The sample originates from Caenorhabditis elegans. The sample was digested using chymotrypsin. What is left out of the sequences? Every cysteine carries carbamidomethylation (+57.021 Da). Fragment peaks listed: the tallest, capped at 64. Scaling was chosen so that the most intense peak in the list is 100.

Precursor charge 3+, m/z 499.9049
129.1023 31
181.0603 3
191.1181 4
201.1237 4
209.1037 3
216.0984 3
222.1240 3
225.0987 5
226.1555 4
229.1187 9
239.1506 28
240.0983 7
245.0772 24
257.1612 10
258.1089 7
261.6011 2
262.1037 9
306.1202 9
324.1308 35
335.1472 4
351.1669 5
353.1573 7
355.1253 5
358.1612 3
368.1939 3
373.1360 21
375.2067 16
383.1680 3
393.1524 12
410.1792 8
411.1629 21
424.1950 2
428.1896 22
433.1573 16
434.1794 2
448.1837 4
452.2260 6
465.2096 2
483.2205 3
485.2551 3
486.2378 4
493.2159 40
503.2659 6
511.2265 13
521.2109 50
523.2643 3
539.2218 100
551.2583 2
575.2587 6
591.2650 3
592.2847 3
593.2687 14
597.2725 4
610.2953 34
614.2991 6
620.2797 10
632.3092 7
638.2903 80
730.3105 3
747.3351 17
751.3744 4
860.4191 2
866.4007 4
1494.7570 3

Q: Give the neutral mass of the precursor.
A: Using (m/z − 1.00728) × 3, the mass is 1496.693 Da.

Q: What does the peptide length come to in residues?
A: Number of residues: 13.

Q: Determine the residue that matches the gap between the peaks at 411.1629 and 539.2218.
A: With a residue mass of 128.0586, glutamine (Q) matches the gap of 128.0589.

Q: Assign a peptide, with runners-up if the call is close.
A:
1. DAHSQVLDEQKPM | 99%

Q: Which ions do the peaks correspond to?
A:
539.2218	b5
638.2903	b6
521.2109	b5-H2O
324.1308	b3
610.2953	a6
245.0772	DE internal
373.1360	DEQ internal
411.1629	b4
747.3351	y6
375.2067	y3
511.2265	a5
393.1524	b4-H2O
620.2797	b6-H2O
257.1612	QK internal
229.1187	LD internal
306.1202	b3-H2O
258.1089	EQ internal
240.0983	EQ-H2O internal
632.3092	y5
353.1573	HSQ internal
614.2991	y5-H2O
503.2659	y4
452.2260	HSQV internal
355.1253	DEQ-H2O internal
225.0987	HS internal
486.2378	y4-NH3
226.1555	KP internal
751.3744	b7
335.1472	HSQ-H2O internal
201.1237	LD-CO internal
866.4007	b8
730.3105	y6-NH3
216.0984	SQ internal
485.2551	y4-H2O
209.1037	AH internal
358.1612	LDE internal
383.1680	a4
261.6011	b5-NH3 2+
424.1950	AHSQ internal
860.4191	y7

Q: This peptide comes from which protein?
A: Glutamate dehydrogenase (gdh-1, Q23621), residues 23 to 35.